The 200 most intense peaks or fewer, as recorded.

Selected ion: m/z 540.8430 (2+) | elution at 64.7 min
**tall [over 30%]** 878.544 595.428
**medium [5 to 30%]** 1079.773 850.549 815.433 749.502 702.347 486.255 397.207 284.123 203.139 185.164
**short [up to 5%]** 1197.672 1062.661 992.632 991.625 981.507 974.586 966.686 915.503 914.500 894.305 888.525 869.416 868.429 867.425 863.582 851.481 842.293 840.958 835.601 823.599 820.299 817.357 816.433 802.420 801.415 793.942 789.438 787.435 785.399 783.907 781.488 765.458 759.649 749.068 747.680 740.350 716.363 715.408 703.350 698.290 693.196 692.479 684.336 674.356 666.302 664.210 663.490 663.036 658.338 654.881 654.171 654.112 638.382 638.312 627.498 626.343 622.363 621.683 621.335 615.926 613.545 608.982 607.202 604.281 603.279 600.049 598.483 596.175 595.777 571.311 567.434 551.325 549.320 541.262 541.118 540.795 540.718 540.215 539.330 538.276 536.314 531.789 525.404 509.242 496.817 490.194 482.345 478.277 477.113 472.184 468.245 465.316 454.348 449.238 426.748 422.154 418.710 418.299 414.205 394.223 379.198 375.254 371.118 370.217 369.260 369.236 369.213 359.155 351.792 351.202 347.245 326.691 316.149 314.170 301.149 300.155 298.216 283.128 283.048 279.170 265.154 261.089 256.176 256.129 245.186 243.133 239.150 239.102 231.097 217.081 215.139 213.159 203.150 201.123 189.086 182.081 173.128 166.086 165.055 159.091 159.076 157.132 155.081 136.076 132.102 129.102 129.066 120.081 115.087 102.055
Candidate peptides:
* VRLLLPGELA, 99%
Share of listed intensity explained: 67% | Backbone bonds with an ion: 8 of 9 | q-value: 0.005 | Measured neutral mass: 1079.671 Da
Assignments: 102.055 imm(E), 155.081 int PG, 203.139 y2, 215.139 int EL-CO, 239.150 b2-NH3, 243.133 int EL, 256.176 b2, 284.123 int PGE, 298.216 b5(2+), 300.155 int GEL, 314.170 y3-H2O, 369.260 b3, 375.254 b7(2+), 397.207 int LPGE, 454.348 a4, 465.316 b4-NH3, 468.245 y5-H2O, 482.345 b4, 486.255 y5, 567.434 a5, 595.428 b5, 692.479 b6, 749.502 b7, 850.549 a8, 878.544 b8, 991.625 b9, 992.632 b9+i

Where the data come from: Species: Homo sapiens. Cells lysed, HLA-I complexes immunoprecipitated with W6/32, peptides acid-eluted, RP-HPLC fractionated (odd/even pools without beta2-microglobulin), label-free LC-MS/MS on Orbitrap Fusion Lumos with de novo sequencing. Which protease was used? None; the peptides were measured undigested. Run on Orbitrap Fusion Lumos.